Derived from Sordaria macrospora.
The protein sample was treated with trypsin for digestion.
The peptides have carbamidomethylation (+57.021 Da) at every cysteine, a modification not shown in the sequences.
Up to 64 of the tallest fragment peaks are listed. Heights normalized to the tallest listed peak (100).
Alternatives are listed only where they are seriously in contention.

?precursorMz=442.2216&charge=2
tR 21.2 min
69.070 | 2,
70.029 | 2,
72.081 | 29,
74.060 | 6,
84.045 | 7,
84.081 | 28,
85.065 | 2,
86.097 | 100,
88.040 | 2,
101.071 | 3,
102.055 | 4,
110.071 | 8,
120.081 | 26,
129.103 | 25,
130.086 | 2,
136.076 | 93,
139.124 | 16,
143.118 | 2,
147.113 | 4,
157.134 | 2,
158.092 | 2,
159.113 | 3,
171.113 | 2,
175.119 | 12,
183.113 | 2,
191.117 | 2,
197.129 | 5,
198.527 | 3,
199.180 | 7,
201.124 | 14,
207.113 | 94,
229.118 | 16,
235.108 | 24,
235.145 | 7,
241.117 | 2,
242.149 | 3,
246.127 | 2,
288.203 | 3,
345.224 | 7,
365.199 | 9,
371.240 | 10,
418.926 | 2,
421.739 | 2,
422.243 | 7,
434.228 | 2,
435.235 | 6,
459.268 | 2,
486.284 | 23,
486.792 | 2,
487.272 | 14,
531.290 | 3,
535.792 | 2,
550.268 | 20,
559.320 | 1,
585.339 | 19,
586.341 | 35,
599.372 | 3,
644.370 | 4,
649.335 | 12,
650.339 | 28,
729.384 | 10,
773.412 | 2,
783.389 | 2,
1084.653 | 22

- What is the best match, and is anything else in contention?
  AYVDM(ox)IR
Match confidence: firm

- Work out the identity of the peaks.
  72.08 imm(V)
86.10 imm(L/I)
88.04 imm(D)
136.08 imm(Y)
158.09 y1-NH3+
175.12 y1+
207.11 a2+
235.11 b2+
288.20 y2+
371.24 y3-CH4SO+
435.24 y3+
550.27 y4+
585.34 y5-CH4SO+
649.34 y5+

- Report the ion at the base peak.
  The signal at m/z 86.097 corresponds to imm(L/I), namely the immonium ion of leucine or isoleucine.

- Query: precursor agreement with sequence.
  From the calculated m/z, 442.2207, an error of +1.9 ppm follows.

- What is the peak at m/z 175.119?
  m/z 175.119 is y1+: the last residue (R), charge 1+.

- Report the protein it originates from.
  NMDA receptor-regulated protein 1 (SMACR_03026, A0A8S8ZTY5), residues 534 to 540.